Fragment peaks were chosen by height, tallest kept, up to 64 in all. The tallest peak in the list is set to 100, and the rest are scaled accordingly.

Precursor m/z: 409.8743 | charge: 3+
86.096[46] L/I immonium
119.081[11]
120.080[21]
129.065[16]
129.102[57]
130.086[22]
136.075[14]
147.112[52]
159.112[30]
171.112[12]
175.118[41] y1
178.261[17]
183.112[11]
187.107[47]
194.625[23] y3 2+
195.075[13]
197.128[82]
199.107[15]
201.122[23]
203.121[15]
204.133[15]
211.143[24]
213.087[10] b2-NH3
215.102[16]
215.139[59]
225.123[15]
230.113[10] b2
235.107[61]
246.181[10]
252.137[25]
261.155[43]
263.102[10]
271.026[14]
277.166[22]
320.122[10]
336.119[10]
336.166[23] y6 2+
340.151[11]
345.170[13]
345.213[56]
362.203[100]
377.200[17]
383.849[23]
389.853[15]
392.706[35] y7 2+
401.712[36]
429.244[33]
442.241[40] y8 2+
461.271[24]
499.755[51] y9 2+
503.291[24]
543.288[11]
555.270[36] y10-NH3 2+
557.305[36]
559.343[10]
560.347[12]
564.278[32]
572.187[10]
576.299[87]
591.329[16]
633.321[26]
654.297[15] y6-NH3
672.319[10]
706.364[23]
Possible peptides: {"TQDVLGEN(-nh3)GRR": "likely"}
Neutral mass: 1226.601 Da

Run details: Sample details: organism: Saccharomyces cerevisiae. Proteolysis: trypsin. Peptide fragmentation: HCD.